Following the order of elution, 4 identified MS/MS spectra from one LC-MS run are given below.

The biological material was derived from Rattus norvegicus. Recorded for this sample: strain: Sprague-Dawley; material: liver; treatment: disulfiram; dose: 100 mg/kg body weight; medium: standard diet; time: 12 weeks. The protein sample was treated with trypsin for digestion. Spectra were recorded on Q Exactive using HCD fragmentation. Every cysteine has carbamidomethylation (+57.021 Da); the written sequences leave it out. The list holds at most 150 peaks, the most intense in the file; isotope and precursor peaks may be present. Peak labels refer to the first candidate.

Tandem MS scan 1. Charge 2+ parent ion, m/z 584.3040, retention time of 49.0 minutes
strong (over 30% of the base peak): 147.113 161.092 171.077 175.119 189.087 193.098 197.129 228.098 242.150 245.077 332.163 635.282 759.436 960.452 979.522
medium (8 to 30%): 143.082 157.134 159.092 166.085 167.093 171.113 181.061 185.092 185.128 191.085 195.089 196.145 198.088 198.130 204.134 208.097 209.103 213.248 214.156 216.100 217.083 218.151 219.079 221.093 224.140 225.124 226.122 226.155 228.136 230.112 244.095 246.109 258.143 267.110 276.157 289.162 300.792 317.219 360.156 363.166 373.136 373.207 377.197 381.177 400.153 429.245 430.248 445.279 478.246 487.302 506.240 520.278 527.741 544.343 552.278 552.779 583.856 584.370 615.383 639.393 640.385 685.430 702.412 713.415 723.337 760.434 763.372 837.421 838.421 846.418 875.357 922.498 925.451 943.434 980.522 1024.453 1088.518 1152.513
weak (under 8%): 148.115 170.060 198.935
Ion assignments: y1 at 147.113; y1 iso1 at 148.115; a2 at 161.092; b2-H2O at 171.077; b2 at 189.087; internal-GSA-H2O at 198.088; internal-GSA at 216.100; y2 at 218.151; b3-H2O at 228.098; b3 at 246.109; internal-SAV at 258.143; y3 at 317.219; y4 at 445.279; y5 at 544.343; y6 at 615.383; y7 at 702.412; b8 at 723.337; y8 at 759.436; y8 iso1 at 760.434; y9 at 922.498; y10 at 979.522; y10 iso1 at 980.522
Best candidate: STGYGSAVQVAK, probability 99%
Chemical formula: C50H82N14O18; Neutral mass: 1166.593 Da; Stretches of unproven order: S1-T2

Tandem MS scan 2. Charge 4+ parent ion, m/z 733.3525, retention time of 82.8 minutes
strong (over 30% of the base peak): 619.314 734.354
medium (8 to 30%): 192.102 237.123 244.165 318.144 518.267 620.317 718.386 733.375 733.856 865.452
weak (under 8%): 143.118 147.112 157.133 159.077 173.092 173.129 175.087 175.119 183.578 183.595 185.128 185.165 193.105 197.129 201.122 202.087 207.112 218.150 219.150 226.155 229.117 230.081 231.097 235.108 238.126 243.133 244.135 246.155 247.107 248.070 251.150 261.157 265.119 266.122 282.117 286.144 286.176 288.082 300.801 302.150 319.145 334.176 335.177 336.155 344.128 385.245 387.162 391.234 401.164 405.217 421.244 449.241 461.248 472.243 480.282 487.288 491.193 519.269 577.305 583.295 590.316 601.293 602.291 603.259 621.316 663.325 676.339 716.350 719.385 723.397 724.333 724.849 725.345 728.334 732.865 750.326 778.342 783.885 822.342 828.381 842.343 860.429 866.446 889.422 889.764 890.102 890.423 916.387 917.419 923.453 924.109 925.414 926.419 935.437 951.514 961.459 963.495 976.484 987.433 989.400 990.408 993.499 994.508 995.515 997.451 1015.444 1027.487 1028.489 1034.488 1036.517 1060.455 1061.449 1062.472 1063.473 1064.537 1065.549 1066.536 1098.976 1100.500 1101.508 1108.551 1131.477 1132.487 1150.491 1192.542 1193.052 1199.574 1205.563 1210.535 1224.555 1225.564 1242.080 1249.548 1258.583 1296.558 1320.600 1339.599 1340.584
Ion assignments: internal-AL-CO at 157.133; internal-TG at 159.077; internal-TA at 173.092; internal-VT-CO at 173.129; y1 at 175.119; internal-AL at 185.128; internal-VT at 201.122; a2 at 237.123; a2 iso1 at 238.126; y2 at 246.155; b2-H2O at 247.107; b2 at 265.119; b2 iso1 at 266.122; internal-TAL at 286.176; b3-H2O at 318.144; b3-H2O iso1 at 319.145; b3 at 336.155; internal-TALV at 385.245; a4 at 421.244; b4 at 449.241; y4 at 461.248; y5 at 518.267; y5 iso1 at 519.269; y6-H2O at 601.293; y6-H2O iso1 at 602.291; y6 at 619.314; y6 iso1 at 620.317; y6 iso2 at 621.316; b6 at 663.325; b7-H2O at 716.350; y7 at 718.386; y7 iso1 at 719.385; y14^2+ at 783.885; y8 at 865.452; y24^3+ at 889.422; b16-NH3^2+ at 925.414; y9-NH3 at 976.484; y9 at 993.499; y9 iso1 at 994.508; y9 iso2 at 995.515; y18^2+ at 1034.488; y10 at 1064.537; y10 iso1 at 1065.549; y11 at 1224.555; y11 iso1 at 1225.564; y12 at 1339.599
Best candidate: YTALVDAEEKEDVKN[Deamidated]CAQFVTGSQAR, probability 95%
Chemical formula: C124H196N34O46S; Neutral mass: 2929.381 Da; Stretches of unproven order: Y1-T2, V5-D6, A7-E8, E9-D12, V13-K14, S23-Q24

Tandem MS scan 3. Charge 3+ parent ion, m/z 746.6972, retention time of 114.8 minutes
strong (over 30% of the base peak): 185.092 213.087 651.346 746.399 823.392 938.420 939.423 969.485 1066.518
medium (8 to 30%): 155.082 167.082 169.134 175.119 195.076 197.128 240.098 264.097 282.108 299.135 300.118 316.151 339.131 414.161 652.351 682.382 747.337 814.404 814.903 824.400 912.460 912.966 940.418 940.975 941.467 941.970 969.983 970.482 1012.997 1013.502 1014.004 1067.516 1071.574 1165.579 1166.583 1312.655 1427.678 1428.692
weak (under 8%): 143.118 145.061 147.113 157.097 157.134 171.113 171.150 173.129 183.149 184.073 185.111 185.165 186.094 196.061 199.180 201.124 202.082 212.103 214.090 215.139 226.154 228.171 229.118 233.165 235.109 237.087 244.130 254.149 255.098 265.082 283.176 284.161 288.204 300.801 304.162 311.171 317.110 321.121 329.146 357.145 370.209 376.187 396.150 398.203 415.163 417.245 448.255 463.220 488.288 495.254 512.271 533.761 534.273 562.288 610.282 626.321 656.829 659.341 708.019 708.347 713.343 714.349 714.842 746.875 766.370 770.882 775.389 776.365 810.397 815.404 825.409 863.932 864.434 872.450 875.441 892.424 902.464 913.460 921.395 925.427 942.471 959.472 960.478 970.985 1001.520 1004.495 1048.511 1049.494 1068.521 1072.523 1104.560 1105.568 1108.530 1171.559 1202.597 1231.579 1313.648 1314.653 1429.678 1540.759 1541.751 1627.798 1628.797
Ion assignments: internal-SG at 145.061; internal-GP at 155.082; internal-PV-CO at 169.134; internal-SL-CO at 173.129; y1 at 175.119; internal-SGG-H2O at 184.073; a2 at 185.092; a2 iso1 at 186.094; b2-H2O at 195.076; internal-PV at 197.128; internal-SL at 201.124; internal-SGG at 202.082; internal-GGP at 212.103; b2 at 213.087; b2 iso1 at 214.090; internal-VK at 228.171; internal-LD at 229.118; internal-YA at 235.109; internal-KN[Deamidated] at 244.130; internal-GPV at 254.149; b3-H2O at 282.108; internal-PVS at 284.161; internal-PSGG at 299.135; b3 at 300.118; y2 at 304.162; internal-GGPV at 311.171; internal-SLD at 316.151; a4 at 329.146; b4-H2O at 339.131; b4 at 357.145; internal-LDF at 376.187; b5-H2O at 396.150; b5 at 414.161; b5 iso1 at 415.163; y3 at 417.245; internal-SLDF at 463.220; y4 at 488.288; internal-PSGGPV at 495.254; internal-PVSLD at 512.271; y9^2+ at 533.761; b7 at 610.282; y5 at 651.346; y5 iso1 at 652.351; y11^2+ at 656.829; internal-PVSLDF at 659.341; y20^3+ at 708.019; y20^3+ iso1 at 708.347; y12^2+ at 714.349; y6 at 766.370; y13^2+ at 770.882; b9 at 810.397; y14^2+ at 814.404; y14^2+ iso1 at 814.903; y14^2+ iso2 at 815.404; y7 at 823.392; y7 iso1 at 824.400; y7 iso2 at 825.409; y15^2+ at 863.932; y15^2+ iso1 at 864.434; y16^2+ at 912.460; y16^2+ iso1 at 912.966; y8-NH3 at 921.395; b10 at 925.427; y8 at 938.420; y8 iso1 at 939.423; y17^2+ at 940.975; y18-H2O^2+ at 960.478; y18^2+ at 969.485; y18^2+ iso1 at 969.983; y18^2+ iso2 at 970.482; y18^2+ iso3 at 970.985; y19-NH3^2+ at 1004.495; y19^2+ at 1012.997; y19^2+ iso1 at 1013.502; y19^2+ iso2 at 1014.004; y9-H2O at 1048.511; y9-NH3 at 1049.494; y9 at 1066.518; y9 iso1 at 1067.516; y9 iso2 at 1068.521; y10 at 1165.579; y10 iso1 at 1166.583; b12 at 1171.559; y11 at 1312.655; y11 iso1 at 1313.648; y11 iso2 at 1314.653; y12 at 1427.678; y12 iso1 at 1428.692; y13 at 1540.759; y13 iso1 at 1541.751; y14 at 1627.798; y14 iso1 at 1628.797
Best candidate: DPSGGPVSLDFVKN[Deamidated]GDYALER isolated at M+1, probability 90%
Chemical formula: C98H149N25O35; Neutral mass: 2237.070 Da (M+1 peak); Stretches of unproven order: none

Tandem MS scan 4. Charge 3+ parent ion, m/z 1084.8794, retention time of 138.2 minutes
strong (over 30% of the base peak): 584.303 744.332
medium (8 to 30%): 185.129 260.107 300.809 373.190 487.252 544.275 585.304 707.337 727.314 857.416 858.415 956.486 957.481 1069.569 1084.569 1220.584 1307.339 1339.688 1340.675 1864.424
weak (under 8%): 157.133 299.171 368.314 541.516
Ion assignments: a2 at 157.133; b2 at 185.129; internal-MQ at 260.107; internal-IMQ at 373.190; y4 at 487.252; b5 at 544.275; y5 at 584.303; y5 iso1 at 585.304; b6 at 707.337; y6-NH3 at 727.314; y6 at 744.332; y7 at 857.416; y7 iso1 at 858.415; y8 at 956.486; y8 iso1 at 957.481; y9 at 1069.569
Best candidate: ALIDMYTEGILDLTEMIMQLVICPPDQK isolated at M+2, probability 90%
Chemical formula: C143H236N32O45S4; Neutral mass: 3251.616 Da (M+2 peak); Stretches of unproven order: A1-L2, I3-M5, T7-Q19, P25-K28